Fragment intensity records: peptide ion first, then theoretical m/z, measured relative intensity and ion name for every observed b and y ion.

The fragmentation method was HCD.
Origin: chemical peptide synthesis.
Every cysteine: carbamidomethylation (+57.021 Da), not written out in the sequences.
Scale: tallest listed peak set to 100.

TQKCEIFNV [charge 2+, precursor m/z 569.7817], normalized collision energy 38
118.086: 40 <y1>
230.114: 100 <b2>
232.129: 77 <y2>
358.208: 8 <b3>
380.687: 7 <b6^2>
518.239: 47 <b4>
519.258: 9 <y8^2>
647.282: 99 <b5>
760.366: 45 <b6>
907.434: 12 <b7>
909.450: 10 <y7>

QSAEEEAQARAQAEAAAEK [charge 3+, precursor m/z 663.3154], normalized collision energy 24
147.113: 3 <y1>
216.098: 16 <b2>
276.155: 1 <y2>
287.135: 5 <b3>
347.193: 2 <y3>
416.178: 4 <b4>
418.230: 1 <y4>
489.267: 4 <y5>
522.775: 18 <y10^2>
558.294: 38 <y11^2>
586.271: 3 <b11^2>
618.309: 5 <y6>
622.323: 39 <y12^2>
657.842: 86 <y13^2>
689.346: 9 <y7>
722.363: 100 <y14^2>
786.884: 89 <y15^2>
817.405: 2 <y8>
851.406: 31 <y16^2>
886.924: 45 <y17^2>
888.442: 5 <y9>
921.417: 3 <b18^2>
930.440: 19 <y18^2>

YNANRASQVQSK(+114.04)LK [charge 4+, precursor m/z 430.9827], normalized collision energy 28
147.113: 16 <y1>
260.197: 21 <y2>
278.114: 21 <b2>
295.187: 5 <y4^2>
345.670: 3 <b6^2>
359.216: 3 <y5^2>
389.186: 11 <b7^2>
453.215: 23 <b8^2>
502.335: 13 <y3>
502.749: 7 <b9^2>
589.367: 100 <y4>
610.294: 6 <b11^2>
619.295: 5 <b5>
686.886: 7 <y11^2>
690.332: 6 <b6>
717.425: 33 <y5>
722.405: 12 <y12^2>
777.364: 8 <b7>
816.494: 6 <y6>
905.422: 28 <b8>

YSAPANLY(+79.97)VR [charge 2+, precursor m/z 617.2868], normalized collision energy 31
175.119: 4 <y1>
251.103: 9 <b2>
274.187: 3 <y2>
322.140: 1 <b3>
456.721: 100 <y7^2>
492.239: 21 <y8^2>
517.217: 15 <y3>
630.301: 13 <y4>
744.344: 35 <y5>
815.381: 30 <y6>
912.434: 81 <y7>
983.471: 12 <y8>
1070.503: 10 <y9>

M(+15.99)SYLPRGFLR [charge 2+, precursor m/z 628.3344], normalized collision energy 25
175.119: 100 <y1>
235.075: 23 <b2>
288.203: 4 <y2>
373.227: 15 <y6^2>
398.138: 38 <b3>
429.769: 7 <y7^2>
492.293: 21 <y4>
511.222: 19 <b4>
511.301: 11 <y8^2>
541.279: 9 <b9^2>
554.817: 4 <y9^2>
745.447: 8 <y6>
764.376: 9 <b6>
968.466: 5 <b8>
1081.550: 51 <b9>

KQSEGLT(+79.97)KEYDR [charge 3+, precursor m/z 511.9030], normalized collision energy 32
175.119: 34 <y1>
257.161: 6 <b2>
290.146: 5 <y2>
344.193: 2 <b3>
355.677: 14 <y5^2>
453.209: 41 <y3>
473.235: 21 <b4>
476.729: 3 <b8^2>
530.257: 21 <b5>
582.252: 100 <y4>
639.274: 10 <y10^2>
643.341: 15 <b6>
710.347: 29 <y5>

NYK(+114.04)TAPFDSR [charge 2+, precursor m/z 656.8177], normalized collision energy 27
175.119: 2 <y1>
262.151: 29 <y2>
278.114: 6 <b2>
377.178: 3 <y3>
518.265: 34 <y8^2>
520.251: 39 <b3>
524.246: 2 <y4>
599.796: 32 <y9^2>
621.299: 72 <y5>
692.336: 56 <y6>
793.384: 100 <y7>
1035.522: 32 <y8>
1051.484: 1 <b8>

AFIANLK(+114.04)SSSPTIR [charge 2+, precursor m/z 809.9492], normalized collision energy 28
175.119: 10 <y1>
219.113: 40 <b2>
288.203: 2 <y2>
332.197: 41 <b3>
389.251: 2 <y3>
403.234: 14 <b4>
486.303: 34 <y4>
495.272: 6 <y8^2>
517.277: 14 <b5>
551.814: 10 <y9^2>
573.336: 20 <y5>
608.836: 13 <y10^2>
630.361: 18 <b6>
644.354: 27 <y11^2>
660.367: 29 <y6>
700.896: 23 <y12^2>
747.400: 100 <y7>
774.431: 4 <y13^2>
872.499: 12 <b7>
959.531: 5 <b8>
989.537: 83 <y8>
1046.563: 3 <b9>
1102.621: 34 <y9>
1133.595: 4 <b10>
1216.664: 50 <y10>
1287.702: 41 <y11>
1400.786: 6 <y12>
1444.779: 2 <b13>

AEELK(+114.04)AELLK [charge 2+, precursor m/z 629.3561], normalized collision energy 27
147.113: 66 <y1>
201.087: 94 <b2>
260.197: 52 <y2>
330.130: 74 <b3>
373.281: 40 <y3>
408.253: 3 <y6^2>
443.214: 13 <b4>
464.795: 26 <y7^2>
499.761: 4 <b8^2>
502.324: 35 <y4>
529.316: 57 <y8^2>
556.303: 15 <b9^2>
573.361: 100 <y5>
593.838: 20 <y9^2>
756.389: 17 <b6>
815.499: 95 <y6>
885.431: 21 <b7>
928.583: 74 <y7>
998.515: 39 <b8>
1057.625: 89 <y8>
1111.599: 41 <b9>

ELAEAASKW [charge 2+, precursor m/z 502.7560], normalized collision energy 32
205.097: 38 <y1>
243.134: 50 <b2>
314.171: 17 <b3>
333.192: 55 <y2>
420.224: 55 <y3>
443.214: 3 <b4>
491.261: 55 <y4>
562.298: 100 <y5>
691.341: 45 <y6>
762.378: 79 <y7>
800.415: 9 <b8>
875.462: 4 <y8>

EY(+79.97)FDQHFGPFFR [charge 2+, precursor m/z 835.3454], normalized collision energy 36
175.119: 34 <y1>
322.187: 10 <y2>
373.080: 24 <b2>
454.232: 11 <y7^2>
520.148: 4 <b3>
566.309: 23 <y4>
575.775: 4 <y9^2>
623.330: 100 <y5>
649.309: 4 <y10^2>
770.398: 82 <y6>
900.292: 6 <b6>
907.457: 48 <y7>
1035.516: 21 <y8>
1150.543: 16 <y9>